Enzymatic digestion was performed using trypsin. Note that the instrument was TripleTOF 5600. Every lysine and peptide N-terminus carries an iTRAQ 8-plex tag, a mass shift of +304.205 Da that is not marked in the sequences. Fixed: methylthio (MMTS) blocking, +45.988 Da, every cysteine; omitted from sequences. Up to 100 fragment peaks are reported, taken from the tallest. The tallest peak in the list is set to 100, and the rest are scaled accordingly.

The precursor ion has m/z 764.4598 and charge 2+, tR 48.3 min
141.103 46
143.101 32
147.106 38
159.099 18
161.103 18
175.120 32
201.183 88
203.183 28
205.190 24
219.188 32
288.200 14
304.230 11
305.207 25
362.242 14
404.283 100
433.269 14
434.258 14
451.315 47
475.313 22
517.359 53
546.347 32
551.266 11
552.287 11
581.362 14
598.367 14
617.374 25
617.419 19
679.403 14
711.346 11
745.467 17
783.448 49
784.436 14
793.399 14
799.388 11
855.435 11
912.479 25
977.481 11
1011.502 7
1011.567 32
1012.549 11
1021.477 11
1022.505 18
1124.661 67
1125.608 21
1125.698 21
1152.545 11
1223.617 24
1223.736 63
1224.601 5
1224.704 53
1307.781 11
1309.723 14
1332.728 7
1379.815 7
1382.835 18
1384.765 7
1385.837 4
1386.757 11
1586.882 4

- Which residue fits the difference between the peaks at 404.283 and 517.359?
  The peaks are 113.076 apart, matching leucine or isoleucine (L/I) with residue mass 113.084.

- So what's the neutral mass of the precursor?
  (m/z − 1.00728) × 2 = 1526.905 Da.

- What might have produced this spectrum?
  VLVEGPLNNLR, probability 99%

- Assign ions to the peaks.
  b_1+ 404.283, y_10+ 1124.661, b_2+ 517.359, y_7+ 783.448, y_9+ 1011.567, y_1+ 175.120, y_8+ 912.479, b_4+ 745.467, y_2+ 288.200